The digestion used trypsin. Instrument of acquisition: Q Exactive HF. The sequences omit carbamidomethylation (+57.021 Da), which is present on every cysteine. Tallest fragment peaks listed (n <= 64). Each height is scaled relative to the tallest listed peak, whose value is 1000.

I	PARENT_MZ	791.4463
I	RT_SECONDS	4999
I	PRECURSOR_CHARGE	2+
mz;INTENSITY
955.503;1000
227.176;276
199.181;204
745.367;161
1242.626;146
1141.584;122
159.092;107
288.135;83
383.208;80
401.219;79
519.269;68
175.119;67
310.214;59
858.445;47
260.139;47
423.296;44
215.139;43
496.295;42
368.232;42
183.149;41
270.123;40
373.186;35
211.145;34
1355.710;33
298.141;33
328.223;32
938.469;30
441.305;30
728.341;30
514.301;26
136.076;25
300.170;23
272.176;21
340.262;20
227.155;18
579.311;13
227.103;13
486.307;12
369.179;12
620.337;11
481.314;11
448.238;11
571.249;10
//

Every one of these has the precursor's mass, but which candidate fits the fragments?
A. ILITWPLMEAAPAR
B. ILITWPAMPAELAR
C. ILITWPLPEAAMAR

C: ILITWPLPEAAMAR. Matched b and y ions per candidate: 11 for A, 9 for B and 13 for C.

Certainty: 99%
Fragment ions: {"y1": 175.119, "y4": 448.238, "y5": 519.269, "y7": 745.367, "y7++": 373.186, "y8": 858.445, "y9": 955.503, "y10": 1141.584, "y11": 1242.626, "y12": 1355.710, "b2": 227.176, "b3": 340.262, "b4": 441.305, "y7-NH3": 728.341, "y9-NH3": 938.469, "b4-H2O": 423.296, "a2": 199.181, "internal PL-CO": 183.149, "internal PL": 211.145, "internal IT": 215.139, "internal PE": 227.103, "internal TW-CO": 260.139, "internal TW-H2O": 270.123, "internal TW": 288.135, "internal PEA": 298.141, "internal LIT-H2O": 310.214, "internal LIT": 328.223, "internal PEAA": 369.179, "internal ITW-H2O": 383.208, "internal ITW": 401.219, "internal LITW": 514.301, "internal PLPEAA": 579.311, "Imm-W": 159.092}